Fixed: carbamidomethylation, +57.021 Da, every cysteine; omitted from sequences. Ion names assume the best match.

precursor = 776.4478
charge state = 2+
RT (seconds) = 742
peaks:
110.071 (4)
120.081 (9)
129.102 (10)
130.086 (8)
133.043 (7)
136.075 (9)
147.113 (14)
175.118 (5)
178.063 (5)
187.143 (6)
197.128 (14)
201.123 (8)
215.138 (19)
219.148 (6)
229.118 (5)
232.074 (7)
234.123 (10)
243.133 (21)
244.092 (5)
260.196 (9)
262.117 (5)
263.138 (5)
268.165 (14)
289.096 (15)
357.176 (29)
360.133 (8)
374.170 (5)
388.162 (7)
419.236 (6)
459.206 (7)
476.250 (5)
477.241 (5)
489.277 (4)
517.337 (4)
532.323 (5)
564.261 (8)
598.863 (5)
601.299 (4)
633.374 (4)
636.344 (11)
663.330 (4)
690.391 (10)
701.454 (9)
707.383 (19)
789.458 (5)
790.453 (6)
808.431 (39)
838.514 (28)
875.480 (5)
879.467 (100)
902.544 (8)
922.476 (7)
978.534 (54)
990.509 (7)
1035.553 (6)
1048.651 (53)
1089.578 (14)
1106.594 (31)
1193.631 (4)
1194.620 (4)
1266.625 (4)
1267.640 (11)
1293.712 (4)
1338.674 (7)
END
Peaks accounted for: {"1048.651": "y10", "357.176": "b3", "838.514": "y8", "243.133": "b2", "215.138": "a2", "147.113": "y1", "129.102": "y1-H2O", "701.454": "y7", "260.196": "y2", "120.081": "imm F", "130.086": "y1-NH3", "922.476": "b8", "419.236": "internal PIHA", "1035.553": "b9", "532.323": "internal PIHAI", "633.374": "internal PIHAIT", "601.299": "b5", "110.071": "imm H", "1193.631": "b11", "517.337": "y5"}
ID: LENFPIHAITGVLK
Confidence: high, 99%
Chemical formula: C73H118N18O19 | Calculated monoisotopic mass: 1550.8821 Da | Precursor mass error: -0.7 ppm | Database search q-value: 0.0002 | Neutral mass: 1550.881 Da | Stretches of unproven order: L1-E2, T10-G11

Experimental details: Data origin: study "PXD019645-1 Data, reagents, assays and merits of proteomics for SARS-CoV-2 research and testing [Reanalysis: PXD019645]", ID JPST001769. Protein digestion was performed with trypsin. Recorded on Orbitrap Fusion Lumos.